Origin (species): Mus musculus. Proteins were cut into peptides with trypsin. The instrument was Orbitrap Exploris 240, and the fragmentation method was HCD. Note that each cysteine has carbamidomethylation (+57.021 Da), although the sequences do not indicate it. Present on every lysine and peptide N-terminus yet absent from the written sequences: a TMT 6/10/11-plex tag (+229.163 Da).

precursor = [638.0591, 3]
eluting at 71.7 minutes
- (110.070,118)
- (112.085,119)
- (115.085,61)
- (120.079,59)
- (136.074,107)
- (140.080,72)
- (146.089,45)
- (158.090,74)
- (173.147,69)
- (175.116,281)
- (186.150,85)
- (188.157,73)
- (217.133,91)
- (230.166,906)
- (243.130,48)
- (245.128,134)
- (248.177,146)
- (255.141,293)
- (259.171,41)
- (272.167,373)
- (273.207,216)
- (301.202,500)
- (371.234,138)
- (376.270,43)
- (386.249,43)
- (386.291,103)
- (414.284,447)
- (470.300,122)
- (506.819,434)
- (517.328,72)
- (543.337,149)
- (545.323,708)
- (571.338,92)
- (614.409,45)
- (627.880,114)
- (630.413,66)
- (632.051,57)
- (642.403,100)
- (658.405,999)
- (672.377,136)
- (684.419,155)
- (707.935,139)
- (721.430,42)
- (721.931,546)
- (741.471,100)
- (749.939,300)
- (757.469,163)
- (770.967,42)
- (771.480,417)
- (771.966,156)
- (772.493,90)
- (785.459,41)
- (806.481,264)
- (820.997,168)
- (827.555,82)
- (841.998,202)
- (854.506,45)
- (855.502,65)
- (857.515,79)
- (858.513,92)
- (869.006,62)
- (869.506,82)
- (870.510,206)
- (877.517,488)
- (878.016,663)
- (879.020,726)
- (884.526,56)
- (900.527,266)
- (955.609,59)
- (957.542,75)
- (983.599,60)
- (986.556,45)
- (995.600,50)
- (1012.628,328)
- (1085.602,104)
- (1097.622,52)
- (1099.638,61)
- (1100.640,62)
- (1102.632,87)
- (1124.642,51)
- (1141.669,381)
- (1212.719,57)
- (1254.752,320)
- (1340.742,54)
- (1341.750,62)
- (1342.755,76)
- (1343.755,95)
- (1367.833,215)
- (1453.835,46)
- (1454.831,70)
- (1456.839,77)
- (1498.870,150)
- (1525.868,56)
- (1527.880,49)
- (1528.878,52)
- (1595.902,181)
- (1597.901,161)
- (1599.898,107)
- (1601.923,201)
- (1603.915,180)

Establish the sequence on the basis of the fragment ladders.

A precursor at m/z 638.0591 with charge 3+ means a neutral mass of 1911.155 Da.

With water plus a proton (19.018) as the starting point, the y ladder from the C-terminus reads:
y1 175.116: +156.098 = R
y2 272.167: +97.051 = P
y3 371.234: +99.067 = V
y4 470.300: +99.066 = V
y5 827.555: +357.255 = K(+229.16)
y6 955.609: +128.054 = Q
y7 1012.628: +57.019 = G
y8 1141.669: +129.041 = E
y9 1254.752: +113.083 = L/I
y10 1367.833: +113.081 = L/I
y11 1498.870: +131.037 = M
The gap from the last y ion to the whole peptide (MH+) is 413.29, which corresponds to a gap that could be A + L/I, after taking off the terminal +229.16

b series (read from the N-terminus; start 1.007, a proton):
b1 301.202: +300.195 = A with the terminal +229.16
b2 414.284: +113.082 = L/I
b3 545.323: +131.039 = M
b4 658.405: +113.082 = L/I
b5 771.480: +113.075 = L/I
b6 900.527: +129.047 = E
b7 957.542: +57.015 = G
b8 1085.602: +128.060 = Q

Assigned peptide AIMLLEGQKVVPR, theoretical mass 1911.175 Da. The mass differences alone cannot distinguish L from I.

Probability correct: 99%
Ions assigned: 658.405 is b4, 230.166 is intact tag, 545.323 is b3, 721.931 is b9++, 301.202 is b1, 414.284 is b2, 506.819 is y7++, 771.480 is b5, 1141.669 is y8, 272.167 is y2, 1012.628 is y7, 1254.752 is y9, 749.939 is y11++, 255.141 is y2-NH3, 175.116 is y1, 900.527 is b6, 806.481 is y12++, 273.207 is a1, 1367.833 is y10, 820.997 is b11++, 684.419 is y10++, 1498.870 is y11, 543.337 is int. GQK, 371.234 is y3, 672.377 is int. EGQK, 245.128 is int. IM, 470.300 is y4, 112.085 is imm(R-NH3), 627.880 is y9++, 1085.602 is b8, 386.291 is a2, 642.403 is int. GQKV, 571.338 is y8++, 217.133 is int. IM-CO, 827.555 is y5, 957.542 is b7, 158.090 is y1-NH3, 517.328 is a3, 630.413 is a4, 955.609 is y6, 632.051 is precursor-H2O+++, 1124.642 is y8-NH3, 995.600 is y7-NH3, 243.130 is int. LE